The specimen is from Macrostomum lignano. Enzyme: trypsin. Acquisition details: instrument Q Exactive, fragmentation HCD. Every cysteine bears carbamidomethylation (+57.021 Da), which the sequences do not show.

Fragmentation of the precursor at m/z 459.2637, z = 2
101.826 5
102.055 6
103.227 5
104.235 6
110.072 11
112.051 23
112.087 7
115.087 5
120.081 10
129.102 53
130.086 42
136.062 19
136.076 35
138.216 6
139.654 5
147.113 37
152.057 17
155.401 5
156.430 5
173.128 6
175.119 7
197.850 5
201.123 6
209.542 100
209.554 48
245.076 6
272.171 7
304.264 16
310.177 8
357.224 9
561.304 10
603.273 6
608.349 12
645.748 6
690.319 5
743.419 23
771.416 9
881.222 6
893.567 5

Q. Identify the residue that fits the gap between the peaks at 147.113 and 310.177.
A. The spacing of 163.064 matches tyrosine (Y), whose residue mass is 163.063.

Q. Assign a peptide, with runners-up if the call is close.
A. LSRPPGYK [0.90]

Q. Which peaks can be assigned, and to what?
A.
* 129.10 = y1-H2O
* 130.09 = y1-NH3
* 147.11 = y1
* 136.08 = immonium Y
* 743.42 = a7
* 608.35 = b6
* 561.30 = y5
* 771.42 = b7
* 357.22 = b3
* 310.18 = y2
* 112.09 = immonium R-NH3
* 201.12 = b2
* 173.13 = a2